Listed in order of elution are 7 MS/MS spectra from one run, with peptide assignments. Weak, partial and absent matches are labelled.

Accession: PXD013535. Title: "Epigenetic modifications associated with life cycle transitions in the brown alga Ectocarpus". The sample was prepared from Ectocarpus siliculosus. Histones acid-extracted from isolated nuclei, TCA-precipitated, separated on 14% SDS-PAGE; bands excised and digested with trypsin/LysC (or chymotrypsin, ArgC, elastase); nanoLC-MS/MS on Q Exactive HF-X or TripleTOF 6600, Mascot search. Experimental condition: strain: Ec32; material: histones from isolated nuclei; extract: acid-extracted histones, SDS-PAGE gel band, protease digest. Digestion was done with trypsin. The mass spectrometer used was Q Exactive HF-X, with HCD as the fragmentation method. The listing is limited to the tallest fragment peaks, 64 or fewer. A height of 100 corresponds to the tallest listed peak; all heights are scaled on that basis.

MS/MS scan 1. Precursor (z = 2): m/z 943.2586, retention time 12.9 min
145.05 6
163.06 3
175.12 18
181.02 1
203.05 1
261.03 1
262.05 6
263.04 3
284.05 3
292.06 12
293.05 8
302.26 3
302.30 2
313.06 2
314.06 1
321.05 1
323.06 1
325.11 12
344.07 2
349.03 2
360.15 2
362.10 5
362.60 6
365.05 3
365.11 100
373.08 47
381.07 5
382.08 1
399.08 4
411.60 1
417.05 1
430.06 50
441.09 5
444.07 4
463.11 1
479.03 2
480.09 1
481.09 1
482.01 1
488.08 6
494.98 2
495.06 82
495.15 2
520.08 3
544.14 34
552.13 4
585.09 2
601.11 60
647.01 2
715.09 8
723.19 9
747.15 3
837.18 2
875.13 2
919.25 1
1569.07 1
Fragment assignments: none made
Likeliest peptide: no peptide assigned

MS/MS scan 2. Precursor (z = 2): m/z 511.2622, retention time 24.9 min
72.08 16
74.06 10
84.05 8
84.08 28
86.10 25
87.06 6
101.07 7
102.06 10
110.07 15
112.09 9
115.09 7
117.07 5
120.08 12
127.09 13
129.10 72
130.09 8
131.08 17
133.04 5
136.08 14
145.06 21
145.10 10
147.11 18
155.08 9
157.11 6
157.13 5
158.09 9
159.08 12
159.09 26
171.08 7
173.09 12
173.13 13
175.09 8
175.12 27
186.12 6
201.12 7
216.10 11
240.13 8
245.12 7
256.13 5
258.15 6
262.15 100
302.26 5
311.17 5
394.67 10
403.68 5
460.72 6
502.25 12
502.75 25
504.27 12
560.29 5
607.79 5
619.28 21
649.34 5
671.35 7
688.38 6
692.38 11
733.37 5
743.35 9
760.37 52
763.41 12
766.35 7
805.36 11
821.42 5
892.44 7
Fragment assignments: 262.15: y2, 760.37: b8, 175.12: y1, 502.75: precursor-17(2+), 86.10: immonium L/I, 120.08: immonium F, 502.25: precursor-18(2+), 158.09: y1-17, 112.09: immonium R-17, 743.35: b8-17, 245.12: y2-17, 157.11: y1-18
Likeliest peptide: RFGGGLGDSR
Posterior probability: 60%
Other contenders: none in contention

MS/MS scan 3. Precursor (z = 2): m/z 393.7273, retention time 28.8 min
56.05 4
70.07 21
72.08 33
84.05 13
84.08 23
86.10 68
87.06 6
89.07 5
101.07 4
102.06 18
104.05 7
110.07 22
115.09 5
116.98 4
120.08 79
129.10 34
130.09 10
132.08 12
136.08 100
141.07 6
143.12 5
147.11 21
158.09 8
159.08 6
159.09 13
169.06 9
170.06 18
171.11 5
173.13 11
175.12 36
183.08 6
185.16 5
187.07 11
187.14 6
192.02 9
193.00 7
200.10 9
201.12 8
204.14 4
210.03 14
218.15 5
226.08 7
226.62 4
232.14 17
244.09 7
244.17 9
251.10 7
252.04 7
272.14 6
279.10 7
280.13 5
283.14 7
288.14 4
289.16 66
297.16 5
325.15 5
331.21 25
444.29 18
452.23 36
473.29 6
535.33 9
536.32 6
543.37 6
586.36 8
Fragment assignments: 86.10: immonium L/I, 175.12: y1, 72.08: immonium V, 331.21: y3, 102.06: a1, 444.29: y4, 232.14: y2, 84.05: immonium E-18, 158.09: y1-17, 244.09: b2, 226.08: b2-18, 543.37: y5, 87.06: immonium N, 325.15: b3-18
Likeliest peptide: ENVIVGR
Posterior probability: 55%
Other contenders: QDVLVGR (prob. 20%)
Different peptides fit this precursor.

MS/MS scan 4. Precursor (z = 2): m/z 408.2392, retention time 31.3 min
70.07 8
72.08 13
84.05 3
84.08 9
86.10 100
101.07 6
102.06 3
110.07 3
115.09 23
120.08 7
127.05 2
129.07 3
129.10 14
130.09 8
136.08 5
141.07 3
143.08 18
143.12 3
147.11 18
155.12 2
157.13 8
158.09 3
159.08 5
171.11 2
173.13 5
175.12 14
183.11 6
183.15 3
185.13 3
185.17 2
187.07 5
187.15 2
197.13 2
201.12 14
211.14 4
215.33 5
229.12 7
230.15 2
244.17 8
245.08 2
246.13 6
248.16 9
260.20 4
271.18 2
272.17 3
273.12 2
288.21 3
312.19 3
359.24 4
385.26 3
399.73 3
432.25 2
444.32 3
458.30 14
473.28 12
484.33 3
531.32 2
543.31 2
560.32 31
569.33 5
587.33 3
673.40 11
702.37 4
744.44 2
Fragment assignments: 86.10: immonium L/I, 560.32: y5, 115.09: a2, 143.08: b2, 175.12: y1, 201.12: internal-LS, 473.28: y4, 673.40: y6, 157.13: internal-AL-28, 183.11: internal-LS-18, 173.13: internal-LS-28, 359.24: y3, 185.13: internal-AL, 288.21: y2, 158.09: y1-17, 399.73: precursor-17(2+), 744.44: y7, 273.12: internal-SNA, 271.18: y2-17
Likeliest peptide: AALSNALR
Posterior probability: 98%
Other contenders: none in contention
Molecular formula: C34H62N12O11
Intensity explained: 54%

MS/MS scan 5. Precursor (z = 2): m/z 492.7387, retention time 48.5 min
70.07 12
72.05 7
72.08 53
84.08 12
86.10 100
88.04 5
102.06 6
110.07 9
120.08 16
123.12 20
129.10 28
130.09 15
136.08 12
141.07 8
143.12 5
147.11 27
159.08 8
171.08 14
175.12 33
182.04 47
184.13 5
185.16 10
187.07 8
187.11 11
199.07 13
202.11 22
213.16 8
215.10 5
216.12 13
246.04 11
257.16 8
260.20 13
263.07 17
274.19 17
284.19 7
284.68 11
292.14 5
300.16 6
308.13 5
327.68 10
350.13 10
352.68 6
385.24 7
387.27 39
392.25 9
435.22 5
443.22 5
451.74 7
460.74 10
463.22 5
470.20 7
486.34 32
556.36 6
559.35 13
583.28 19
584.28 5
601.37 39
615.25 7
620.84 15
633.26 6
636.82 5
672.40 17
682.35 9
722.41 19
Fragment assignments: 86.10: immonium L/I, 129.10: y1-18, 147.11: y1, 722.41: y6, 263.07: b2, 130.09: y1-17, 260.20: y2, 559.35: y5, 199.07: b2-64, 84.08: immonium K-17, 136.08: immonium Y, 350.13: internal-YGE, 460.74: precursor-64(2+), 102.06: immonium E, 300.16: internal-GEI, 463.22: internal-YGEI, 88.04: a1, 435.22: y7(2+)
Likeliest peptide: DM(+15.99)YGEILK
Posterior probability: 90%
Other contenders: none in contention
Molecular formula: C43H69N9O15S
Intensity explained: 34%

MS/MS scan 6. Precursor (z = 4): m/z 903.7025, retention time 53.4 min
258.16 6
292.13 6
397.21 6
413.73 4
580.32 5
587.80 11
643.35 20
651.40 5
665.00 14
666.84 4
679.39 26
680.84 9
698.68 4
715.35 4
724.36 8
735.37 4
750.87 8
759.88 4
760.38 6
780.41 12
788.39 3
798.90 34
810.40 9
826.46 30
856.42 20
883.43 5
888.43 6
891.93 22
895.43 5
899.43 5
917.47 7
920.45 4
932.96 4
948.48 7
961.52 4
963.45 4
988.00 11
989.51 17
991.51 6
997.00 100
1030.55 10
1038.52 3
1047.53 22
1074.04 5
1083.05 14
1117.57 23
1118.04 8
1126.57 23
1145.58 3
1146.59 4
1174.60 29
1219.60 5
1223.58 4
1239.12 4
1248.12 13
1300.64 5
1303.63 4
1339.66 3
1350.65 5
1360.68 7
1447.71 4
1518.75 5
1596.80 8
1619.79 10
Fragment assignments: none made
Likeliest peptide: none found
A peptide near this m/z would explain some peaks: RTPPAGVFYQGWSATPIANGSLGHDIHHPRGDAK (4+), giving 258.16: b2, 580.32: b6, 643.35: y6, 679.39: b7, 780.41: y7, 826.46: b8, 917.47: y8, 989.51: b9, 1030.55: y9, 1117.57: b10, 1145.58: y10, 1174.60: b11, 1339.66: y12, 1360.68: b12, 1447.71: b13, 1518.75: b14, 1596.80: y15, 1619.79: b15

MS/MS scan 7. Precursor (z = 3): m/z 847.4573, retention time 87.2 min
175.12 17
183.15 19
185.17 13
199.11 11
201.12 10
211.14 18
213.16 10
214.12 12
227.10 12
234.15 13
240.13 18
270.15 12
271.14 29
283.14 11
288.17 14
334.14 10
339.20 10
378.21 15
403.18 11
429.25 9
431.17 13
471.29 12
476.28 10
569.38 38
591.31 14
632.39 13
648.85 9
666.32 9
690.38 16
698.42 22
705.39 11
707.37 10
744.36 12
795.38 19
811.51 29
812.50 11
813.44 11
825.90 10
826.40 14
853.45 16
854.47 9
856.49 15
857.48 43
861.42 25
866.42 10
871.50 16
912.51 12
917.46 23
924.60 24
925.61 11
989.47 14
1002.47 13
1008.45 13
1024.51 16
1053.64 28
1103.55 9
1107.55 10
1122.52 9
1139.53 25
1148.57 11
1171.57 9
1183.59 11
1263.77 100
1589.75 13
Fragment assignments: 917.46: y10, 175.12: y1, 378.21: b6(2+), 705.39: b12(2+), 648.85: b11(2+)
Likeliest peptide: RVDRLDALVEELTLGGAAGVC(+57.02)AVR
Posterior probability: 60%
Other contenders: none in contention
Further peaks fit a co-eluting peptide: VNGC(+57.02)PIELLEPAILR (2+), giving 214.12: b2, 271.14: b3, 431.17: b4, 569.38: y5, 698.42: y6, 811.51: y7, 1263.77: y11